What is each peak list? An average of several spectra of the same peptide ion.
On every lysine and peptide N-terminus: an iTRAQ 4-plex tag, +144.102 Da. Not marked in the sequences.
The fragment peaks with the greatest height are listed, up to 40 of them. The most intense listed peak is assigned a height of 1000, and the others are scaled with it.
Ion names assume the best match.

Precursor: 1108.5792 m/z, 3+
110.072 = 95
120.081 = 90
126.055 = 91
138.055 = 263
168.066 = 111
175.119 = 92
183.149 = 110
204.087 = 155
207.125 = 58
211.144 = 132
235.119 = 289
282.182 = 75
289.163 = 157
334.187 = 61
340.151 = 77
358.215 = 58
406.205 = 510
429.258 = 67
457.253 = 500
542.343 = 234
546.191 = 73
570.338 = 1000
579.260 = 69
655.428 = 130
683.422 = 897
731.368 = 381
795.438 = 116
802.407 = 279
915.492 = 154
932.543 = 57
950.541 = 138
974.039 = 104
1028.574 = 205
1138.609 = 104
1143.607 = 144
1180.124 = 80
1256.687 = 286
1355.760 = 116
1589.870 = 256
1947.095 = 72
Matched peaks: 175.12 [y1 +R], 406.21 [y4 +GSS], 731.37 [y7 +PLD], 802.41 [y8 +A], 915.49 [y9 +L], 1028.57 [y10 +L], 1143.61 [y11 +D], 1256.69 [y12 +L], 1355.76 [y13 +V], 1589.87 [y15 +PH], 795.44 [y15(2+)], 974.04 [y18(2+) +PLF], 1138.61 [y21(2+) +PTM], 289.16 [b2 +GS], 457.25 [b4 +PA], 570.34 [b5 +L], 683.42 [b6 +L], 1180.12 [y22-98(2+)], 950.54 [b9-98], 429.26 [a4], 542.34 [a5], 655.43 [a6], 183.15 [internal-LP-28], 207.13 [internal-PH-28], 211.14 [internal-LP], 235.12 [internal-PH], 282.18 [internal-PAL], 334.19 [internal-PHV], 358.22 [internal-PLF], 110.07 [imm(H)], 120.08 [imm(F)]
Best match: GSPALLPST(+79.97)PTMPLFPHVLDLLAPLDGSSR
Conf.: favoured
Alternative assignments: GSPALLPS(+79.97)TPTMPLFPHVLDLLAPLDGSSR - outside chance
Localization is not certain.

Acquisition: Taxon: Mus musculus. The fragmentation method was HCD.